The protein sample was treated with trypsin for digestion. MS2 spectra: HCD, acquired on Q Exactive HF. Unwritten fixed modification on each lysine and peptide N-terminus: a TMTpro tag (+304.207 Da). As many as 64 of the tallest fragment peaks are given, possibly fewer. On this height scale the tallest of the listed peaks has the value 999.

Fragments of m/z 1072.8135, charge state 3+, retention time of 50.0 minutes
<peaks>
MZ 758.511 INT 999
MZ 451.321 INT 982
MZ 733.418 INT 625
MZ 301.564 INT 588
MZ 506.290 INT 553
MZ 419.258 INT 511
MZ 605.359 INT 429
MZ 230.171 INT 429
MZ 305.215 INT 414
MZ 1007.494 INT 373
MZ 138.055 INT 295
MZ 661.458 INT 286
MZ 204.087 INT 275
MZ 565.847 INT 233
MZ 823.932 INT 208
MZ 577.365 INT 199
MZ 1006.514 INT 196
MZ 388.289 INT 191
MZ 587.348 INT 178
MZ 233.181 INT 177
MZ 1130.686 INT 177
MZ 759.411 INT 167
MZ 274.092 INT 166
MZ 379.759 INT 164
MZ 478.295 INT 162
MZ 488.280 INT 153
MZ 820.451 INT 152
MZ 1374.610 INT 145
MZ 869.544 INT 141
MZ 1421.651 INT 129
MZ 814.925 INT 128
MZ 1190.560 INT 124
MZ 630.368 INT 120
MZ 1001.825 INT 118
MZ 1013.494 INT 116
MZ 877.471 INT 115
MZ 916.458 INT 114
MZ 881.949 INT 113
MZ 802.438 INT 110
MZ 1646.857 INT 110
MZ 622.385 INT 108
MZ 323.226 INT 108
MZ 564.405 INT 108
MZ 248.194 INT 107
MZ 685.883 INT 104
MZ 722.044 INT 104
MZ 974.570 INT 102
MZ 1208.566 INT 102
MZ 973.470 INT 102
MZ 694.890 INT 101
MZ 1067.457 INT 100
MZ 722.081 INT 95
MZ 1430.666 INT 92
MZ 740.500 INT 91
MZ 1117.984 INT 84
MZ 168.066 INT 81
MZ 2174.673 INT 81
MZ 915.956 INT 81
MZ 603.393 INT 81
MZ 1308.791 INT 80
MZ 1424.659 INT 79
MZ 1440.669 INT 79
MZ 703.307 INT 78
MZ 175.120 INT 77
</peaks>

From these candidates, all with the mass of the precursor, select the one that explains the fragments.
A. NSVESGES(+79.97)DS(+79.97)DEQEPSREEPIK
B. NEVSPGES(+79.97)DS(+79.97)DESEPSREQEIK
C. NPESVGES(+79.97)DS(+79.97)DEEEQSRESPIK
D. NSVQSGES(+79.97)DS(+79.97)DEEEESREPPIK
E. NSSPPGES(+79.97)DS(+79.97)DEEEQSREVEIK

D, that is, NSVQSGES(+79.97)DS(+79.97)DEEEESREPPIK.

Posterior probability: 99%
Explained peaks: 451.321 y1; 564.405 y2; 661.458 y3; 758.511 y4; 379.759 y4^2; 1130.686 y7; 565.847 y7^2; 630.368 y8^2; 694.890 y9^2; 759.411 y10^2; 1646.857 y11; 823.932 y11^2; 419.258 b1; 506.290 b2; 605.359 b3; 733.418 b4; 820.451 b5; 877.471 b6; 1006.514 b7; 740.500 y4-H2O; 869.544 y5-H2O; 685.883 y9-H2O^2; 814.925 y11-H2O^2; 915.956 y13-H3PO4^2; 973.470 y14-H3PO4^2; 488.280 b2-H2O; 587.348 b3-H2O; 802.438 b5-H2O; 1190.560 b9-H3PO4; 478.295 a2; 577.365 a3; 305.215 intact tag; 916.458 y13-H3PO4^2+i